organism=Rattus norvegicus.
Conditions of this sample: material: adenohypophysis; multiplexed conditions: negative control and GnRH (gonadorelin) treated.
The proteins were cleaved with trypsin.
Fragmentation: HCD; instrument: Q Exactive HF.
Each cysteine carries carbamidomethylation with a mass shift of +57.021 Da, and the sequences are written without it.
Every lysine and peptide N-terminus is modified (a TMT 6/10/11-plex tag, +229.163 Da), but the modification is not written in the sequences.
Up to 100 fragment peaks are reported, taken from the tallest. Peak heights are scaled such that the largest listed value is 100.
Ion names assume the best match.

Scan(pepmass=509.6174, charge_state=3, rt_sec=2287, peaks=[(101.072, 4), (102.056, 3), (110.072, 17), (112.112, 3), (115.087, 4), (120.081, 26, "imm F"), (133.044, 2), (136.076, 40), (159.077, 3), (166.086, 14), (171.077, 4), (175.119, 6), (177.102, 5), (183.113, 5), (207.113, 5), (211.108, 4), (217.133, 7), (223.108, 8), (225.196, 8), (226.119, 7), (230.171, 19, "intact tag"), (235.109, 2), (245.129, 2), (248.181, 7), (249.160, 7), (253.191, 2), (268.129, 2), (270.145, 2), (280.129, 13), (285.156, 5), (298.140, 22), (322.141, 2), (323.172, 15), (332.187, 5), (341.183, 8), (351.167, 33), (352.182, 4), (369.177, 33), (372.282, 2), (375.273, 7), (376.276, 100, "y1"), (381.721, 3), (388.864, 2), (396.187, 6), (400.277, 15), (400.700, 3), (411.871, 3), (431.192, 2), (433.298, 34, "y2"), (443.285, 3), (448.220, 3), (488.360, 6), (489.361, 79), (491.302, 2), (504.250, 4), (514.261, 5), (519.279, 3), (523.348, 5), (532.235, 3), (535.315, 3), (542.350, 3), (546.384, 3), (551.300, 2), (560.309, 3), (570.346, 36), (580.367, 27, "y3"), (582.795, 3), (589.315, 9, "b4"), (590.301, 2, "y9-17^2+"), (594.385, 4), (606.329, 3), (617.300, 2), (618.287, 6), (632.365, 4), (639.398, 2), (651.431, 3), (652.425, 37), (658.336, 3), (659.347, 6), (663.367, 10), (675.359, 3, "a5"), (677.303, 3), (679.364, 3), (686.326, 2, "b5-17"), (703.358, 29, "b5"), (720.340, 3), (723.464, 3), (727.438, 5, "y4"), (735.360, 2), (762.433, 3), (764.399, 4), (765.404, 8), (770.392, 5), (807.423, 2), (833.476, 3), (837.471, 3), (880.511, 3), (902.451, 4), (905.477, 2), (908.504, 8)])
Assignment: TSGNNPFFGK
Probability: 99%
Other candidates: none in contention
Theoretical neutral mass: 1525.8295 Da
Precursor mass error: +0.6 ppm
Explained intensity: 28%
Backbone bonds with an ion: 6 of 9
Observed mass: 1525.830 Da